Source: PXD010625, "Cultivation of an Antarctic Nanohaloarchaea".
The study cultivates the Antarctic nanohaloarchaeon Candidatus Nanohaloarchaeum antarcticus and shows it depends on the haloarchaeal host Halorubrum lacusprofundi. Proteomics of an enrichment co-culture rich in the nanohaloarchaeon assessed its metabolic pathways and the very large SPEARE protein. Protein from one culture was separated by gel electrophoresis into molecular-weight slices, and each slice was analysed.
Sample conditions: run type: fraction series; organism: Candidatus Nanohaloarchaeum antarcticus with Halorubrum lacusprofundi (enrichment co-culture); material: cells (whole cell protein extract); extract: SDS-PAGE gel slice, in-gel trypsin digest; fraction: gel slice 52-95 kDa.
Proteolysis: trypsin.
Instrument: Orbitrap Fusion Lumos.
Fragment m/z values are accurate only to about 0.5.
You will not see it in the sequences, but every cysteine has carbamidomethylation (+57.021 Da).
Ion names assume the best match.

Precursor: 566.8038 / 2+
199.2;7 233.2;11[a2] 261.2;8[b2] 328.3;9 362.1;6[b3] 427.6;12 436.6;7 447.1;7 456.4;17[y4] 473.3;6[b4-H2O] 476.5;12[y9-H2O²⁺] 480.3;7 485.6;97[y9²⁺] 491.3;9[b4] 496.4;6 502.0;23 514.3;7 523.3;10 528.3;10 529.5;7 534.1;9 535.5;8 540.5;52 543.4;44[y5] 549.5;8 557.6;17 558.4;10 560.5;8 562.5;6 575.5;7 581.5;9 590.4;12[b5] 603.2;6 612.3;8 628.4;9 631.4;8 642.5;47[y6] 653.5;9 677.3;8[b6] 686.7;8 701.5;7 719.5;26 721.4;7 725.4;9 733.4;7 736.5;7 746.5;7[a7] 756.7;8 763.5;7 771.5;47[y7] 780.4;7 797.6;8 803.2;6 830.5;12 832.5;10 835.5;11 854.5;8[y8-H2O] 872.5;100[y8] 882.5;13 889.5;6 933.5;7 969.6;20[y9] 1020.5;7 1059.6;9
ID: YPTEVSPLAR
Certainty: 0.99
Modifications: none | Chemical formula: C51H81N13O16 | Monoisotopic mass: 1131.5924 Da | Error: +0.6 ppm | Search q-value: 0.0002